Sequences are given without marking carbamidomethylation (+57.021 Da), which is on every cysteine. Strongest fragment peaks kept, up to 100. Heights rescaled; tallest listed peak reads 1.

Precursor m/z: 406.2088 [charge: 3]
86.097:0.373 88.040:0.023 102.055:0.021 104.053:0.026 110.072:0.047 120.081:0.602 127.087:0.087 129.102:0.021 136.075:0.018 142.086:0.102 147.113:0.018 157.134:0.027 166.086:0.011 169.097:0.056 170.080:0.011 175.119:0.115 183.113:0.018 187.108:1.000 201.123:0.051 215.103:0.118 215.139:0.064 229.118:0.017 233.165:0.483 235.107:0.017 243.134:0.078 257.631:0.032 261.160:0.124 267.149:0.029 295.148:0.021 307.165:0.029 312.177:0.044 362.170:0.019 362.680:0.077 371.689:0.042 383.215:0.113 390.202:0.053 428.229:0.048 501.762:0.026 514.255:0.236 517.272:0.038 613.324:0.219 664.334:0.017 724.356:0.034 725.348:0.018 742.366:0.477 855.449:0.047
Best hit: DVFIEVMAHR [near certain, 99%]
Mass error: -2.0 ppm | Intensity explained: 91% | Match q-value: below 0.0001 | Measured neutral mass: 1215.605 Da
Ion assignments: immonium L/I 86.097; a1 88.040; immonium E 102.055; immonium M 104.053; immonium H 110.072; immonium F 120.081; y1 175.119; a2 187.108; int(EV-28) 201.123; b2 215.103; int(IE-28) 215.139; int(EV) 229.118; int(FI-28) 233.165; int(IE) 243.134; y4(2+) 257.631; int(FI) 261.160; y2-17 295.148; y5(2+) 307.165; y2 312.177; b3 362.170; y6-18(2+) 362.680; y6(2+) 371.689; y3 383.215; int(FIE) 390.202; y7(2+) 428.229; y8(2+) 501.762; y4 514.255; y5 613.324; y6-18 724.356; y6 742.366; y7 855.449

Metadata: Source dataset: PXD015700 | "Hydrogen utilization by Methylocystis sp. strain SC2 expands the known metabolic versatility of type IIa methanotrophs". Derived from Methylocystis hydrogenophila. Conditions of this sample: strain: SC2; material: cells. The protease used was trypsin. The mass spectrometer used for acquisition was Q Exactive.